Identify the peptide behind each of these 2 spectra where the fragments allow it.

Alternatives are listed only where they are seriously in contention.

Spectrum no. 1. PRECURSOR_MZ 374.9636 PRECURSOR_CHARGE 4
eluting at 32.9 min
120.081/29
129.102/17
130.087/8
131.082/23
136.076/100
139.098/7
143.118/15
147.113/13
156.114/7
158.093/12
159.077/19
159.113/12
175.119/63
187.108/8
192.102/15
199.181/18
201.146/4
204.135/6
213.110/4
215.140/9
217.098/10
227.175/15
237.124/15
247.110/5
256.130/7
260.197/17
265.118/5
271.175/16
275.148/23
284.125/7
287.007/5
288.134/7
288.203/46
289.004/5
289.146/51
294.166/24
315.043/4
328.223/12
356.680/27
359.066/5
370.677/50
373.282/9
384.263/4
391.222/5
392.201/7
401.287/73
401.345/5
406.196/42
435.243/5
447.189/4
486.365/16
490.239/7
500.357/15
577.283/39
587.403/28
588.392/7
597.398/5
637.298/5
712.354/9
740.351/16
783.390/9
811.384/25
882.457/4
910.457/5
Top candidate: RHPE[Carbamidomethyl]YAVSVLLR 0.70; [Carbamidomethyl]-RHPEYAVSVLLR 0.10; RH[Carbamidomethyl]PEYAVSVLLR 0.05
Ion assignments under the best match:
  136.08 imm. Y
  158.09 y1-NH3
  175.12 y1
  187.11 b3-H2O++
  199.18 LL-CO internal
  201.15 y3++
  227.18 LL internal
  256.13 PE[Carbamidomethyl]-CO internal
  271.18 y2-NH3
  284.13 PE[Carbamidomethyl] internal
  288.20 y2
  289.15 b4++
  294.17 b2
  370.68 b5++
  384.26 y3-NH3
  391.22 b3
  401.29 y3
  406.20 b6++
  447.19 PE[Carbamidomethyl]Y internal
  490.24 b8-H2O++
  500.36 y4
  577.28 b4
  712.35 a5
  740.35 b5
  783.39 a6
  811.38 b6
  882.46 a7
  910.46 b7

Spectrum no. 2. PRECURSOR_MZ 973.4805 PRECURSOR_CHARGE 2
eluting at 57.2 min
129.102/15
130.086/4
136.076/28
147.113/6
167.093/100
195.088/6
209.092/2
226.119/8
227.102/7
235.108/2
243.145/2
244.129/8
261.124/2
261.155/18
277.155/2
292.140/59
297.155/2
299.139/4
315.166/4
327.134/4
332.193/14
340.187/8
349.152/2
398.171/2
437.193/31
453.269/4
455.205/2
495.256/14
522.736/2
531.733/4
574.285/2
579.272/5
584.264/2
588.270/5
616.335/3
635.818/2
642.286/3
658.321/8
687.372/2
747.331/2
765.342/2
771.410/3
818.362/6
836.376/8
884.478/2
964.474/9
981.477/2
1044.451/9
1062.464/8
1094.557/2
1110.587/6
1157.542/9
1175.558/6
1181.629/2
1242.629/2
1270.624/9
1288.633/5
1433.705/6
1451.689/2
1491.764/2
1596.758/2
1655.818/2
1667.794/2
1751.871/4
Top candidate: H[Carbamidomethyl]PYFYAPELLYYANK 0.90
Explained intensity: 94%
Bond coverage: 12 of 14
Ion assignments:
  129.10 y1-H2O
  130.09 y1-NH3
  136.08 imm. Y
  147.11 y1
  167.09 a1
  209.09 PE-H2O internal
  227.10 PE internal
  235.11 YA internal
  243.15 y2-H2O
  244.13 y2-NH3
  261.12 PY internal
  261.16 y2
  277.16 LY internal
  292.14 b2
  299.14 YY-CO internal
  315.17 y3-NH3
  327.13 YY internal
  332.19 y3
  340.19 PEL internal
  349.15 YAN internal
  398.17 YYA internal
  437.19 b3-H2O
  453.27 PELL internal
  455.21 b3
  495.26 y4
  522.74 b8-H2O++
  531.73 b8++
  579.27 b9-H2O++
  584.26 b4-H2O
  588.27 b9++
  616.34 PELLY internal
  635.82 b10-H2O++
  658.32 y5
  747.33 b5-H2O
  765.34 b5
  771.41 y6
  818.36 b6-H2O
  836.38 b6
  884.48 y7
  964.47 parent-H2O++
  1044.45 b8-H2O
  1062.46 b8
  1110.59 y9
  1157.54 b9-H2O
  1175.56 b9
  1181.63 y10
  1270.62 b10-H2O
  1288.63 b10
  1433.71 b11-H2O
  1451.69 b11
  1491.76 y12
  1596.76 b12-H2O
  1667.79 b13-H2O
  1751.87 y14

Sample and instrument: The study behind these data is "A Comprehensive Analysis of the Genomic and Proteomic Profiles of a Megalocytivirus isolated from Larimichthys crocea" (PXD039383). Species of origin: Megalocytivirus sp. The sample: strain: FD201807; material: supernatant of virus-infected cells; genome: OQ475017. Cleaved with trypsin. Spectra were recorded on Q Exactive HF using HCD fragmentation.